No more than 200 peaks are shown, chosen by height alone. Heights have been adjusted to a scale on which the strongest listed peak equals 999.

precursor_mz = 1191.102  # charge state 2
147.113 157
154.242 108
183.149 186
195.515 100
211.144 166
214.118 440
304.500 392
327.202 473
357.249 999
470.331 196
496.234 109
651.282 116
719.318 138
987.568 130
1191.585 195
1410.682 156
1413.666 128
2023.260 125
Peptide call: VNLMTVEALEEGDYFEAIPLK (prob. 90%)
Modifications: none
Formula: C108H169N23O35S
Calculated mass: 2380.1872 Da
Intensity explained: 64%
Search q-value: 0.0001
From protein: Calmin (CLMN, Q96JQ2)
Residues: 542-562
Labelled peaks: 147.11 is y(1), 357.25 is y(3), 470.33 is y(4), 1410.68 is y(12), 214.12 is b(2), 327.20 is b(3), 183.15 is internal IP-CO, 211.14 is internal IP

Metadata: The sample comes from Homo sapiens. Experimental condition: material: cells; extract: streptavidin pull-down of biotinylated proteins. Digestion enzyme: trypsin. Recorded on Q Exactive HF. Multiply charged fragments may be listed at their singly charged m/z, since the data were charge-deconvoluted.